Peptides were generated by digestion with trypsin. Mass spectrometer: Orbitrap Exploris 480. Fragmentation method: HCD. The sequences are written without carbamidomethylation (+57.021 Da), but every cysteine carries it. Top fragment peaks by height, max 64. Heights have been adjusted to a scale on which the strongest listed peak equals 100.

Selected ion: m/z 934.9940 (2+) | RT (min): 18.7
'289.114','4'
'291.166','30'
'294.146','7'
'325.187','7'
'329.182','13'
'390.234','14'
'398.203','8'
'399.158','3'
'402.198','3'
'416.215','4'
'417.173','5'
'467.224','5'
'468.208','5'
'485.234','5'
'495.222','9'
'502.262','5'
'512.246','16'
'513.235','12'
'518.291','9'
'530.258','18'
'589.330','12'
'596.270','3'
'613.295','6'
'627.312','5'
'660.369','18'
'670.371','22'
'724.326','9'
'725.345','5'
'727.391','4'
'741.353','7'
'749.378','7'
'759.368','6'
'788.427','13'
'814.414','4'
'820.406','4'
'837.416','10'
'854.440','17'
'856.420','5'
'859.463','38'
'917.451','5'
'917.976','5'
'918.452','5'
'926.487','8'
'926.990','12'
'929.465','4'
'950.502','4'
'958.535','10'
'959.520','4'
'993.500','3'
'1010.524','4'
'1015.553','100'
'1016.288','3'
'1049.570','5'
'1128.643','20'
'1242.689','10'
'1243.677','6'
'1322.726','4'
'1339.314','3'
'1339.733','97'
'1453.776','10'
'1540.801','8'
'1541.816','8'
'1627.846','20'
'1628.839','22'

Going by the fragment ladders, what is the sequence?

With a charge of 2+, the precursor at m/z 934.9940 amounts to 1867.973 Da as a neutral molecule.

y ions, from the C-terminus, starting at water plus a proton (19.018):
y 291.166: +272.148 = unidentified residues
y 390.234: +99.068 = V
y 518.291: +128.057 = Q
y 589.330: +71.039 = A
y 660.369: +71.039 = A
y 788.427: +128.058 = Q
y 859.463: +71.036 = A
y 958.535: +99.072 = V
y 1015.553: +57.018 = G
y 1128.643: +113.090 = L/I
y 1242.689: +114.046 = N
y 1339.733: +97.044 = P
y 1453.776: +114.043 = N
y 1540.801: +87.025 = S
y 1627.846: +87.045 = S
What is left from the last y ion to MH+: 241.13 = possibly L/I + Q (order not shown)

b ions in order from the N-terminus, measured from a proton (1.007):
b 329.182: +328.175 = unidentified residues
b 416.215: +87.033 = S
b 530.258: +114.043 = N
b 627.312: +97.054 = P
b 741.353: +114.041 = N
b 854.440: +113.087 = L/I
b 1010.524: +156.084 = possibly R, or G + V (order not shown)

So far the sequence reads (241.13 Da)SSNPNLGVAQAAQV(272.148 Da), with masses in place of the unread parts. Mass does not tell L from I, so L stands for either.

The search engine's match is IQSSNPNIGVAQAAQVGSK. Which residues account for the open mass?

Gap 241.13 -> IQ (241.143)
Gap 272.148 -> GSK (272.148)
Total: 1867.975 Da calculated, 1867.973 Da from the precursor.

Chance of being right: 0.99
Marked peaks: {"291.166": "y3", "390.234": "y4", "518.291": "y5", "589.330": "y6", "660.369": "y7", "788.427": "y8", "859.463": "y9", "958.535": "y10", "1015.553": "y11", "1128.643": "y12", "1242.689": "y13", "1339.733": "y14", "670.371": "y14++", "1453.776": "y15", "727.391": "y15++", "1540.801": "y16", "1627.846": "y17", "814.414": "y17++", "329.182": "b3", "416.215": "b4", "530.258": "b5", "627.312": "b6", "741.353": "b7", "854.440": "b8", "1010.524": "b10", "398.203": "b4-H2O", "512.246": "b5-H2O", "513.235": "b5-NH3", "724.326": "b7-NH3", "837.416": "b8-NH3", "993.500": "b10-NH3", "502.262": "a5", "926.487": "parent-NH3++", "289.114": "int. SSN", "325.187": "int. PNI", "417.173": "int. QSSN", "926.990": "parent-NH3++ isotope", "1541.816": "y16 isotope", "1628.839": "y17 isotope"}